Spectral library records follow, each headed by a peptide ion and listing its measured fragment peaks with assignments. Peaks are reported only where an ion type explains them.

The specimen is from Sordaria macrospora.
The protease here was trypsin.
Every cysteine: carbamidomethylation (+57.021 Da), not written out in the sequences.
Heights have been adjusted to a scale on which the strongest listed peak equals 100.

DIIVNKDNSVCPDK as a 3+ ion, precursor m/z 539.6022
129.102 12 y1-H2O
130.086 3 y1-NH3
147.113 6 y1
185.164 13 int IV-CO
201.123 100 a2
213.087 1 int PD
213.160 6 int IV
214.118 1 int VN
229.118 21 b2
243.145 6 int NK
262.140 3 y2
327.204 2 int IVN
341.181 3 y3-H2O
342.202 4 b3
358.173 1 int NKD
359.192 26 y3
373.116 1 int CPD
457.238 2 int VNKD
501.214 2 y4-H2O
502.194 2 y4-NH3
519.224 17 y4
580.254 2 y10-NH3(2+)
588.769 6 y10(2+)
618.291 3 y5
638.308 5 y11(2+)
694.843 6 y12(2+)
705.323 6 y6
802.337 1 y7-NH3
819.365 12 y7
916.380 2 y8-H2O
917.366 2 y8-NH3
934.392 30 y8
1062.487 15 y9
1159.498 3 y10-NH3
1176.529 13 y10
Est. probability: 0.99

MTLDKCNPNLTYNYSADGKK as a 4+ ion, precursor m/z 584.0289
187.144 37 int TL-CO
200.139 20 int NL-CO
205.100 45 a2
212.103 21 int NP
215.085 11 b2-H2O
215.139 18 int TL
228.134 14 int NL
233.095 41 b2
237.123 16 int TY-CO
250.118 10 int YN-CO
265.118 7 int TY
278.113 15 int YN
325.186 8 int PNL
328.168 9 b3-H2O
332.230 32 y3
426.234 7 int PNLT
447.257 24 y4
461.204 8 b4
518.292 48 y5
571.284 6 b5-H2O
605.326 100 y6
749.333 9 b6
768.390 64 y7
863.376 28 b7
865.397 28 y8-NH3
882.432 77 y8
1028.470 14 y9-NH3
1045.490 71 y9
1056.476 8 b9-H2O
1057.446 5 b9-NH3
1129.507 13 y10-NH3
1146.544 57 y10
1288.594 7 b11
1470.709 10 y13
Est. probability: 0.99

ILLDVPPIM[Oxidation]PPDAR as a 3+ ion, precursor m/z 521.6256
175.119 7 y1
199.180 63 a2
227.175 30 b2
229.117 5 int LD
246.156 92 y2
308.197 12 int PPI
328.185 3 int LDV
342.202 7 int LLD
358.176 4 int PIM[Oxidation]
361.183 5 y3
441.272 16 int LLDV
455.231 13 int PPIM[Oxidation]
458.233 11 y4
554.353 16 b5
555.285 100 y5
638.322 9 y6-CH4SO
651.409 10 b6
702.316 20 y6
848.455 9 y8-CH4SO
912.454 10 y8
1009.514 11 y9
Est. probability: 0.99

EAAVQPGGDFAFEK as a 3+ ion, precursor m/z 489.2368
102.055 15 a1
120.081 96 imm. F
127.087 6 int PG-CO
129.102 46 y1-H2O
130.086 24 y1-NH3
143.118 29 int AV-CO
147.113 47 y1
155.081 43 int PG
171.112 19 int AV
173.092 11 a2
183.076 14 b2-H2O
191.117 15 int FA-CO
201.087 23 b2
212.103 6 int PGG
219.112 16 int FA
226.119 21 int QP
228.134 17 int VQ
230.077 12 int GGD
249.123 5 int FE-CO
254.113 19 b3-H2O
258.144 24 y2-H2O
272.123 59 b3
276.155 25 y2
277.118 11 int FE
299.171 7 int AVQ
320.123 5 int GDF
325.187 67 int VQP
327.130 45 int PGGD
334.139 8 int DFA
343.198 15 a4
353.181 43 b4-H2O
371.194 29 b4
391.160 5 int GDFA
423.224 45 y3
474.198 7 int PGGDF
481.237 5 b5-H2O
484.229 47 y9(2+)
494.260 54 y4
499.249 16 b5
539.254 9 y10-H2O(2+)
545.232 6 int PGGDFA
623.314 13 y5-H2O
641.325 59 y5
756.350 19 y6
813.381 66 y7
870.398 100 y8
967.450 81 y9
1078.477 8 y10-NH3
Est. probability: 0.99